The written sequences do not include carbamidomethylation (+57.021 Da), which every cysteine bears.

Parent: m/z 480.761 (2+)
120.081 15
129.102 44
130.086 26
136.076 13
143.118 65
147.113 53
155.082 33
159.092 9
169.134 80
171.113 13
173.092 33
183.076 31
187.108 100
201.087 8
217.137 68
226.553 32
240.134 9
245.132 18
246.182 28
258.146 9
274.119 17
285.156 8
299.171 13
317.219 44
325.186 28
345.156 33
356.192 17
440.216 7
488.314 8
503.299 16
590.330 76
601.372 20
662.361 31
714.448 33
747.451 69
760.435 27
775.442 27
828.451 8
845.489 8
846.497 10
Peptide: EAGISWAVK (very strong, 99%)
Elemental formula: C44H69N11O13
Monoisotopic mass: 959.5076 Da
Intensity explained: 38%
Backbone bonds with an ion: 6 of 8
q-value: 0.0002
Source protein: Aminomethyltransferase (gcvT, H9UCE8)
Position in protein: 341-349
Precursor neutral mass: 959.507 Da
Specificity: one end was not made by the enzyme
Fragment assignments:
  129.10 y1-18
  130.09 y1-17
  147.11 y1
  159.09 immonium W
  173.09 a2
  183.08 b2-18
  201.09 b2
  240.13 GIS-18 internal
  246.18 y2
  258.15 GIS internal
  317.22 y3
  345.16 SWA internal
  440.22 b5-18
  503.30 y4
  590.33 y5
  760.44 y7

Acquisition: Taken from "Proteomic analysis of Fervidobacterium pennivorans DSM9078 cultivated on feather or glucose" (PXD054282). Sample species: Fervidobacterium pennivorans DSM 9078. Sample details: strain: DSM 9078; genome: CP003260. Protein digestion was performed with trypsin. What were the spectra measured on? Orbitrap Exploris 480.